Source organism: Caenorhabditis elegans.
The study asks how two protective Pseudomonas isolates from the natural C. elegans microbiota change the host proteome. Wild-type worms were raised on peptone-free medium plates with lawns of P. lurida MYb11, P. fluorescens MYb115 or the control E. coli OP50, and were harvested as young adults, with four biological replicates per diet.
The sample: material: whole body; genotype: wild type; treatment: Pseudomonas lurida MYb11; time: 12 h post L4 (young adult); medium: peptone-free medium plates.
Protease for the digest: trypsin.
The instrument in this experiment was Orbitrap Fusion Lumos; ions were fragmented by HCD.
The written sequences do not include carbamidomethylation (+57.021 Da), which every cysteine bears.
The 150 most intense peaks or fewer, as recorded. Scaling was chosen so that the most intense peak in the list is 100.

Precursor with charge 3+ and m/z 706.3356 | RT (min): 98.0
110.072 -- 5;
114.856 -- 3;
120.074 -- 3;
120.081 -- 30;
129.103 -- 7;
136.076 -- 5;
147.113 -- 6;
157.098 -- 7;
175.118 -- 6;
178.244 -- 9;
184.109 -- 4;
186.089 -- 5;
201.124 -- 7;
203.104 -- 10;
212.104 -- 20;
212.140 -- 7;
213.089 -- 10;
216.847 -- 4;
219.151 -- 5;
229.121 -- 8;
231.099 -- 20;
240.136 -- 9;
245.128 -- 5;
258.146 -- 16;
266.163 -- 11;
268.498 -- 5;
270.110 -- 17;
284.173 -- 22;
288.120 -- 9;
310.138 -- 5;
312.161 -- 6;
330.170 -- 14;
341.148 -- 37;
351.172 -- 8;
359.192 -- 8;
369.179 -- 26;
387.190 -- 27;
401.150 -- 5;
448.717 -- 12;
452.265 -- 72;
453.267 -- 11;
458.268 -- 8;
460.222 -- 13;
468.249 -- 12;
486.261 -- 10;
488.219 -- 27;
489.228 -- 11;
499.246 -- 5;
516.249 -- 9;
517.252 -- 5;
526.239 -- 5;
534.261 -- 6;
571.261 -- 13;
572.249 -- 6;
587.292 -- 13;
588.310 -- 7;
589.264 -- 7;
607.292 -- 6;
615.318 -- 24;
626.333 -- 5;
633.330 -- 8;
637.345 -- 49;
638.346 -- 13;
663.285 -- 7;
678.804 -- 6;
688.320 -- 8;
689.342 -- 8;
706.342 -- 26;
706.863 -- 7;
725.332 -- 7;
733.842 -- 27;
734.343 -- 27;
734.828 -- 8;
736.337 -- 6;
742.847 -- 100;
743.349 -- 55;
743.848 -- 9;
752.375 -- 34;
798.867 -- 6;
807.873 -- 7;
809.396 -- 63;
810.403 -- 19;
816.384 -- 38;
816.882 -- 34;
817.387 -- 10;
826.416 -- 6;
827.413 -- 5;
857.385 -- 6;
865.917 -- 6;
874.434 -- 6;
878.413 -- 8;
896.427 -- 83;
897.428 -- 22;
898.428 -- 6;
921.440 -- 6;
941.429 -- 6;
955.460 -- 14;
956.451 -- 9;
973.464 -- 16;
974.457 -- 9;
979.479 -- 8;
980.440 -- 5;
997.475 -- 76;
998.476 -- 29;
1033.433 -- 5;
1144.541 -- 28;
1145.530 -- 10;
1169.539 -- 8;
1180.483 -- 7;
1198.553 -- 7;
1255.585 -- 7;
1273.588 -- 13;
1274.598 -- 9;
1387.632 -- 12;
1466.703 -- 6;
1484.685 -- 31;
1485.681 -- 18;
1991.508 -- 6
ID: VGTEVFPNEFTSGN[+0.9840]GQPAHK
Confidence: confident
Modifications: deamidation on N14
Elemental formula: C93H137N25O32
Error: -0.6 ppm
Bonds covered: 16 of 19
Source protein: Beta-ureidopropionase (upb-1, Q19437)
Protein's organism: Caenorhabditis elegans
Precursor neutral mass: 2115.985 Da
Marked peaks: 147.11 = y(1), 284.17 = y(2), 452.27 = y(4), 637.35 = y(6), 752.38 = y(7), 809.40 = y(8), 896.43 = y(9), 448.72 = y(9)++, 997.48 = y(10), 499.25 = y(10)++, 1144.54 = y(11), 1273.59 = y(12), 1387.63 = y(13), 1484.69 = y(14), 742.85 = y(14)++, 816.38 = y(15)++, 865.92 = y(16)++, 157.10 = b(2), 258.15 = b(3), 387.19 = b(4), 486.26 = b(5), 633.33 = b(6), 973.46 = b(9), 266.16 = y(2)-H2O, 878.41 = y(9)-H2O, 980.44 = y(10)-NH3, 1255.59 = y(12)-H2O, 733.84 = y(14)-H2O++, 807.87 = y(15)-NH3++, 921.44 = y(17)-H2O++, 240.14 = b(3)-H2O, 369.18 = b(4)-H2O, 468.25 = b(5)-H2O, 615.32 = b(6)-H2O, 826.42 = b(8)-H2O, 955.46 = b(9)-H2O, 956.45 = b(9)-NH3, 129.10 = a(2), 359.19 = a(4), 706.34 = prec+++, 184.11 = PN-CO internal, 186.09 = GQ internal, 201.12 = EV-CO internal, 203.10 = TE-CO internal, 212.10 = PN internal, 213.09 = TE-H2O internal, 229.12 = EV internal, 231.10 = TE internal, 245.13 = FP internal, 270.11 = GTE-H2O internal, 288.12 = GTE internal, 330.17 = TEV internal, 341.15 = PNE internal, 488.22 = FPNE internal, 589.26 = PNEFT internal, 110.07 = Imm-H, 120.08 = Imm-F, 453.27 = y(4) M+1, 638.35 = y(6) M+1, 734.34 = y(14)-H2O++ M+1, 743.35 = y(14)++ M+1, 743.85 = y(14)++ M+2, 810.40 = y(8) M+1, 816.88 = y(15)++ M+1, 817.39 = y(15)++ M+2, 827.41 = b(8)-H2O M+1, 897.43 = y(9) M+1, 898.43 = y(9) M+2, 998.48 = y(10) M+1, 1274.60 = y(12) M+1, 1485.68 = y(14) M+1